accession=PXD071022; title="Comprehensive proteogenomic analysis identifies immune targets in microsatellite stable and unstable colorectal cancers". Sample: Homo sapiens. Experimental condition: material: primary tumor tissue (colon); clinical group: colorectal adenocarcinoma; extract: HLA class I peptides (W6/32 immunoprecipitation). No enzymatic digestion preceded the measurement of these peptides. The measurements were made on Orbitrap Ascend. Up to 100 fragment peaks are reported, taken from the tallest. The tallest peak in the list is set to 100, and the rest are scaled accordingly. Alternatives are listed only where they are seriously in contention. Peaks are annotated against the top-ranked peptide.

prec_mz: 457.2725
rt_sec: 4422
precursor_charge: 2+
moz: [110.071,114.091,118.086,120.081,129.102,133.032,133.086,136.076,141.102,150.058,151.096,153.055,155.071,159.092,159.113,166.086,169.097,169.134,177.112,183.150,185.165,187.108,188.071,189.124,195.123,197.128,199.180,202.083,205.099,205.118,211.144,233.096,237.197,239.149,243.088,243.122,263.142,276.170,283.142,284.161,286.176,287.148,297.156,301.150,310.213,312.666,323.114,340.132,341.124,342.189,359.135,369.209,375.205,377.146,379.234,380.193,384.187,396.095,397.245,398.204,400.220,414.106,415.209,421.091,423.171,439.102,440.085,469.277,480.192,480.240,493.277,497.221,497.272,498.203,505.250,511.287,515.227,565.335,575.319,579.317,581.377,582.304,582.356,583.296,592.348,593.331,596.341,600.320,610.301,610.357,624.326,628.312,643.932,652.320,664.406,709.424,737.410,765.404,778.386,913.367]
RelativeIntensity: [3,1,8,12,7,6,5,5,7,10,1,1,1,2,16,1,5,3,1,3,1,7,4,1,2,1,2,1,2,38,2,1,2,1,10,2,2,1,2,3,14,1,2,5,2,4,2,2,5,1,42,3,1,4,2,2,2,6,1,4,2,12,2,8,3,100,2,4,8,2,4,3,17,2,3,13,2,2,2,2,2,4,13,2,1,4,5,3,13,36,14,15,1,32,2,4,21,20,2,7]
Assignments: 118.09 y1 | 183.15 a2 | 187.11 y2-H2O | 205.12 y2 | 211.14 b2 | 283.14 int. VSN-H2O | 284.16 int. PVS | 286.18 y3-H2O | 301.15 int. VSN | 310.21 b3 | 379.23 b4-H2O | 397.25 b4 | 398.20 int. PVSN | 400.22 int. VSNV | 493.28 b5-H2O | 497.27 int. PVSNV | 511.29 b5 | 582.36 a6 | 592.35 b6-H2O | 593.33 b6-NH3 | 596.34 int. PVSNVV | 610.36 b6 | 709.42 b7
Leading candidate: LPVSNVVSV
ID confidence: high
Mods: none
Chemical formula: C41H72N10O13
Calculated mass: 912.5280 Da
Error: +2.6 ppm
Matched intensity: 28%
Cleavages seen: 7 of 8
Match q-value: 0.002
Taxon: Homo sapiens
Neutral mass: 912.530 Da
Residues the ladder does not order: L1-P2